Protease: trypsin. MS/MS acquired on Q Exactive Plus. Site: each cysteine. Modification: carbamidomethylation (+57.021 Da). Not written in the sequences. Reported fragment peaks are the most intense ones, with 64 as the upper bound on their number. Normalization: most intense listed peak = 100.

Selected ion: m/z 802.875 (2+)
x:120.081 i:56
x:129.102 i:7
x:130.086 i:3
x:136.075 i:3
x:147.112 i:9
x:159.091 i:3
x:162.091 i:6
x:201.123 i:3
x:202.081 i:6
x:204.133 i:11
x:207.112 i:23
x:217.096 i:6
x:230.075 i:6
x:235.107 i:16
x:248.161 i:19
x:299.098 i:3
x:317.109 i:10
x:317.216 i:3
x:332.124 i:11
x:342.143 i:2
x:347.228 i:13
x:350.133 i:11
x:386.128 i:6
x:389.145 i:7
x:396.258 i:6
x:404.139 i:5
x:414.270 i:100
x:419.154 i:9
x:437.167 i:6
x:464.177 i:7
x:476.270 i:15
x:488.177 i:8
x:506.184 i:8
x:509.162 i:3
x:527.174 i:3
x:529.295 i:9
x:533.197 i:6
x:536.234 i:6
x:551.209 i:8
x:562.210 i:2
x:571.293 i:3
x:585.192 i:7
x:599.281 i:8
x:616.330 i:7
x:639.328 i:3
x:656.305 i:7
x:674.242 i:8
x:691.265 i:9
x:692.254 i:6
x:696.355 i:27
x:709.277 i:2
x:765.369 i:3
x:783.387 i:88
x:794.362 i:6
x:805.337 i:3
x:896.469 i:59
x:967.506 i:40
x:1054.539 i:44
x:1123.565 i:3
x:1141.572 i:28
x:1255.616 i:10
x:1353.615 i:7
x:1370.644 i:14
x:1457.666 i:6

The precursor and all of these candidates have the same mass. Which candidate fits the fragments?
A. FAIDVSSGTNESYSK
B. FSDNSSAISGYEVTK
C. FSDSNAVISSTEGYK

FSDNSSAISGYEVTK, listed as B.

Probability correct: 99%
Fragment ions: y1 = 147.112; y2 = 248.161; y3 = 347.228; y4 = 476.270; y5 = 639.328; y6 = 696.355; y7 = 783.387; y8 = 896.469; y9 = 967.506; y10 = 1054.539; y11 = 1141.572; y11²⁺ = 571.293; y12 = 1255.616; y13 = 1370.644; y14 = 1457.666; b2 = 235.107; b3 = 350.133; b4 = 464.177; b5 = 551.209; b7 = 709.277; y1-H2O = 129.102; y1-NH3 = 130.086; y7-H2O = 765.369; y11-H2O = 1123.565; y13-NH3 = 1353.615; b2-H2O = 217.096; b3-H2O = 332.124; b5-H2O = 533.197; b7-H2O = 691.265; b7-NH3 = 692.254; b8-NH3 = 805.337; a2 = 207.112; p-NH3²⁺ = 794.362; internal-IS = 201.123; internal-NS = 202.081; internal-DN = 230.075; internal-SDN-H2O = 299.098; internal-SDN = 317.109; internal-SDNS = 404.139; internal-SGYE = 437.167; imm(F) = 120.081; imm(Y) = 136.075